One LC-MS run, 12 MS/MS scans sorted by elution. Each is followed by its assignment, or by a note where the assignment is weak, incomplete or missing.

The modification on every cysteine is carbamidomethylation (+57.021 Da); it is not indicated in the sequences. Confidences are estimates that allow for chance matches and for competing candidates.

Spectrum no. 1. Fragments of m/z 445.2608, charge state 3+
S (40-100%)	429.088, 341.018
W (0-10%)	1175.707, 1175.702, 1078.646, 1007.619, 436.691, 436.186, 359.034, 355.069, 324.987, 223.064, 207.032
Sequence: unassigned

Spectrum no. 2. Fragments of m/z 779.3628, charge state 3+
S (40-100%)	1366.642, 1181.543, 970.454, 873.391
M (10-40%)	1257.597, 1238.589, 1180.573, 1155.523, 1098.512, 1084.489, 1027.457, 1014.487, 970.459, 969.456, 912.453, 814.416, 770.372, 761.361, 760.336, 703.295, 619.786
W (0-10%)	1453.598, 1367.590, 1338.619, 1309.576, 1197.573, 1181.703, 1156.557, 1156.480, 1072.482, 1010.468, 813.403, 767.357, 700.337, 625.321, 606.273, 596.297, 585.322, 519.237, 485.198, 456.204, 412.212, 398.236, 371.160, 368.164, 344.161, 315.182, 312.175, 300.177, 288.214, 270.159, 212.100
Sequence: none found

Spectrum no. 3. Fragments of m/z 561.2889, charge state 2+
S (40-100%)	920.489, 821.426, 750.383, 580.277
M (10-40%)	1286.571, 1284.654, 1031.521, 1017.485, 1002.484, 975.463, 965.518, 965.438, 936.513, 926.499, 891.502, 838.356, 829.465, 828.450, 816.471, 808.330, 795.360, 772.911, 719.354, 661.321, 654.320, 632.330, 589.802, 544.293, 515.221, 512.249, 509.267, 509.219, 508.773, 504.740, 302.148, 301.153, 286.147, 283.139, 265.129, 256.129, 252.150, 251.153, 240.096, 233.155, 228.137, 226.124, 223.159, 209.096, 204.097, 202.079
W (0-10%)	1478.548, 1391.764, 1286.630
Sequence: NSVAGLASMGSK
Estimated probability: 0.75
Runners-up: none
Fragment assignments:
- 580.277: y6
- 750.383: y8
- 821.426: y9
- 920.489: y10
- 202.079: b2
- 301.153: b3
- 975.463: b11
- 283.139: b3-H2O
- 228.137: int VAG

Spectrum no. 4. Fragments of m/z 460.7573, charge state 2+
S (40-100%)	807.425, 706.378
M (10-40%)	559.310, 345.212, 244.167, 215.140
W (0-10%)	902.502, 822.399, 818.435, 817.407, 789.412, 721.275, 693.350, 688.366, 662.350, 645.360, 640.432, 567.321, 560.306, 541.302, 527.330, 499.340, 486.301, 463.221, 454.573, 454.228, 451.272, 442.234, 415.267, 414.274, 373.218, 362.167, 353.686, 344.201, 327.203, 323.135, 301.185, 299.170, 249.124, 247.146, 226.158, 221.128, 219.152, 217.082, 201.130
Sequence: LTFVDTPK
Estimated probability: 0.99
Runners-up: none
Fragment assignments:
- 244.167: y2
- 345.212: y3
- 559.310: y5
- 706.378: y6
- 807.425: y7
- 215.140: b2
- 226.158: y2-H2O
- 327.203: y3-H2O
- 442.234: y4-H2O
- 541.302: y5-H2O
- 688.366: y6-H2O
- 789.412: y7-H2O
- 344.201: b3-H2O
- 217.082: int DT
- 219.152: int FV-CO
- 221.128: int TF-CO
- 247.146: int FV
- 249.124: int TF
- 463.221: int TFVD

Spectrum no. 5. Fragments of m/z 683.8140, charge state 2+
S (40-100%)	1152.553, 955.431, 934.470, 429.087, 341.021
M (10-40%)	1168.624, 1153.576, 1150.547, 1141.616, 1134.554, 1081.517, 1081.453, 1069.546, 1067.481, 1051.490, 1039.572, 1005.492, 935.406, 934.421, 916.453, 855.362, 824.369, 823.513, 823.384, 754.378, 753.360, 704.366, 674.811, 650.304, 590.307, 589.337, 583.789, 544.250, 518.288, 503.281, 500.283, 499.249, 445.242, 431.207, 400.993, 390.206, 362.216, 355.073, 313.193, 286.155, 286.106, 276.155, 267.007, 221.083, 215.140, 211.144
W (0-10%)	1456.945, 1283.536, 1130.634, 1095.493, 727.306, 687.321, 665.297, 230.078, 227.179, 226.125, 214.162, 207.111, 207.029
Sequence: DTSFYYSLGGKE
Estimated probability: 0.90
Runners-up: none
Fragment assignments:
- 276.155: y2
- 390.206: y4
- 503.281: y5
- 590.307: y6
- 916.453: y8
- 1150.547: y10
- 286.106: b3-H2O
- 674.811: p-H2O 2+

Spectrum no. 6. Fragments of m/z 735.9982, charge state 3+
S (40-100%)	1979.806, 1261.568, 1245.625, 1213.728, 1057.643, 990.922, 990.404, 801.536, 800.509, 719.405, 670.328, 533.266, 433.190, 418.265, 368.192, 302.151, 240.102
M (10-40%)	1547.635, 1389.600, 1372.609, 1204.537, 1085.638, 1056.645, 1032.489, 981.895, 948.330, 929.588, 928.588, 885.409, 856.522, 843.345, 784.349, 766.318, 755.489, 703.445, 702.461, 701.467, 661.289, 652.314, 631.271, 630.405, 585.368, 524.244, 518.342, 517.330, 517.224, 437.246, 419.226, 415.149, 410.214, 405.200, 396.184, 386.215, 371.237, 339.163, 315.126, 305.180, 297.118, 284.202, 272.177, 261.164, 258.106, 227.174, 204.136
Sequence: unassigned
Seems to contain ions of: IIPGFMCQGGDFTNHNGTGGK [z=3] - y2 204.136, b2 227.174, y5 419.226, y6 533.266, y7 670.328, y10 1032.489, y12 1204.537

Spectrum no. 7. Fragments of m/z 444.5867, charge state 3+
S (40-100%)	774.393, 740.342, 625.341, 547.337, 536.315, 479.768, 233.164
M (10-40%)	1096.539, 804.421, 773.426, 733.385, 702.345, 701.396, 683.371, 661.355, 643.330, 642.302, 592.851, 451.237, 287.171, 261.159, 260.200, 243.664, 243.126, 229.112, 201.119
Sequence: FLIGPAGEPFKR
Estimated probability: 0.99
Runners-up: none
Fragment assignments:
- 547.337: y4
- 733.385: y6
- 804.421: y7
- 479.768: y9 2+
- 592.851: y11 2+
- 261.159: b2
- 233.164: a2

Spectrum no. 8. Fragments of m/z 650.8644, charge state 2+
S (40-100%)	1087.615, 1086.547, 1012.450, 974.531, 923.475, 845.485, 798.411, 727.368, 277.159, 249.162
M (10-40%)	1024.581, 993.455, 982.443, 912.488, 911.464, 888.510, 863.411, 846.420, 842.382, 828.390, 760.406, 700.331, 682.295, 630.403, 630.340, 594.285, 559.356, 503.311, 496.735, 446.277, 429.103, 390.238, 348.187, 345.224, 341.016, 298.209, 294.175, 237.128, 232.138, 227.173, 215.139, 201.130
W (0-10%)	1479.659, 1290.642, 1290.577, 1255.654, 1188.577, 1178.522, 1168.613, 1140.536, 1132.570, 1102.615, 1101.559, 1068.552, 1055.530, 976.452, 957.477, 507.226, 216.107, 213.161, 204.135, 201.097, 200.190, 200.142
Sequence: YIILAPSPVDGR
Estimated probability: 0.60
Runners-up: none
Fragment assignments:
- 232.138: y2
- 727.368: y7
- 798.411: y8
- 1024.581: y10
- 277.159: b2
- 390.238: b3
- 249.162: a2

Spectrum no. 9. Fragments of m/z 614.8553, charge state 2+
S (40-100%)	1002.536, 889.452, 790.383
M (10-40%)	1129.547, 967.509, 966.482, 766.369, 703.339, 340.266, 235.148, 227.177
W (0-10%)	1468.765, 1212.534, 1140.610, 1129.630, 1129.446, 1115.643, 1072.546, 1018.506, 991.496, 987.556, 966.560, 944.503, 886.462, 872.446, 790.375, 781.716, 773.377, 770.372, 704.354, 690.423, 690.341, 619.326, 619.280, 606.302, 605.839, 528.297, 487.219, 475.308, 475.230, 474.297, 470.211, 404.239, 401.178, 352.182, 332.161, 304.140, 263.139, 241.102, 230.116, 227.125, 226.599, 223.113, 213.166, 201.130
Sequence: LLLVCDVALGR
Estimated probability: 0.50
Runners-up: none
Fragment assignments:
- 790.383: y7
- 889.452: y8
- 1002.536: y9
- 1115.643: y10
- 227.177: b2
- 340.266: b3
- 872.446: y8-NH3

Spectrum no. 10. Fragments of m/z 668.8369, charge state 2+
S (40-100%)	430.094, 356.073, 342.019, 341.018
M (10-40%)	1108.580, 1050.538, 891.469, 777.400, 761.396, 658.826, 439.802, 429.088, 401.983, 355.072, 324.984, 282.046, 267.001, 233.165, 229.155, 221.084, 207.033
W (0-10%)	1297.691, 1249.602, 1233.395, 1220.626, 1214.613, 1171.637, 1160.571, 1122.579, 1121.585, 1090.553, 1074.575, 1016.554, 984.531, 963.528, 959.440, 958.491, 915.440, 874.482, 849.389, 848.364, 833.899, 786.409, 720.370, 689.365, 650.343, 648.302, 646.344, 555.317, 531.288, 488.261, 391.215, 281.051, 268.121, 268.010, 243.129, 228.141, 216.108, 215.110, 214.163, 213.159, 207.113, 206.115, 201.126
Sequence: unassigned

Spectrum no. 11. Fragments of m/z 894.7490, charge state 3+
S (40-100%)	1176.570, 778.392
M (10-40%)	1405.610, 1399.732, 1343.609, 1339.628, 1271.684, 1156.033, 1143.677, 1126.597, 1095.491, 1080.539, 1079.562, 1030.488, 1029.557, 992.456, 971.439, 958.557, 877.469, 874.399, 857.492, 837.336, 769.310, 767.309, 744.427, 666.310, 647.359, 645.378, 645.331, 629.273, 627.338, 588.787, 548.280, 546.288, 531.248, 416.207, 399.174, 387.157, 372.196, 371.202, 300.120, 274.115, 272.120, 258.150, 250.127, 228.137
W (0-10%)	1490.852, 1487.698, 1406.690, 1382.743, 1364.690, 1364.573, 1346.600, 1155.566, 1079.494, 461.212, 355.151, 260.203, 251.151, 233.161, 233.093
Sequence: TPSSPVTCHATGFYPSDVMVSWQK
Estimated probability: 0.90
Runners-up: none
Fragment assignments:
- 548.280: y4
- 647.359: y5
- 778.392: y6
- 877.469: y7
- 1176.570: y10
- 588.787: y10 2+
- 1339.628: y11
- 1343.609: b13
- 531.248: y4-NH3
- 258.150: a3
- 300.120: int PSD

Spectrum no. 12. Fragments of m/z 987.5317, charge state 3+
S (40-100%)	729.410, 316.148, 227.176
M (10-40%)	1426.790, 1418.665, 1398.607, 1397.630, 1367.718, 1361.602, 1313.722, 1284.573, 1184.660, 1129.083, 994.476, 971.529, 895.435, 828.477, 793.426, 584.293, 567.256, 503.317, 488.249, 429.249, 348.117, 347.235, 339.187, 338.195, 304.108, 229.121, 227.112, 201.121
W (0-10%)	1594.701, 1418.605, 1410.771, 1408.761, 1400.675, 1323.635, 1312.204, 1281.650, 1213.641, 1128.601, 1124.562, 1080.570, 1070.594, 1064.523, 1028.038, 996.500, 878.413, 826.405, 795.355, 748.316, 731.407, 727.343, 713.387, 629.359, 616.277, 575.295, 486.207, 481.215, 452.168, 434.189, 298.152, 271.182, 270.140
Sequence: LIIDSYNSLSSEVILENNKVPEGVSIK
Estimated probability: 0.90
Runners-up: none
Fragment assignments:
- 347.235: y3
- 503.317: y5
- 729.410: y7
- 828.477: y8
- 1184.660: y11
- 1313.722: y12
- 1426.790: y13
- 971.529: y18 2+
- 1128.601: y21 2+
- 1367.718: y25 2+
- 227.176: b2
- 1408.761: y13-H2O
- 316.148: int IDS

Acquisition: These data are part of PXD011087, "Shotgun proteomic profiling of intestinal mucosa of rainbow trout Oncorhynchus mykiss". Material from Oncorhynchus mykiss was analysed. Experimental condition: material: posterior intestinal mucosa; treatment: mock exposure (sterile tryptic soya broth); time: 3 days post exposure; extract: FASP tryptic digest. The proteins were cleaved with trypsin. Measurements were performed with TripleTOF 5600 as the instrument.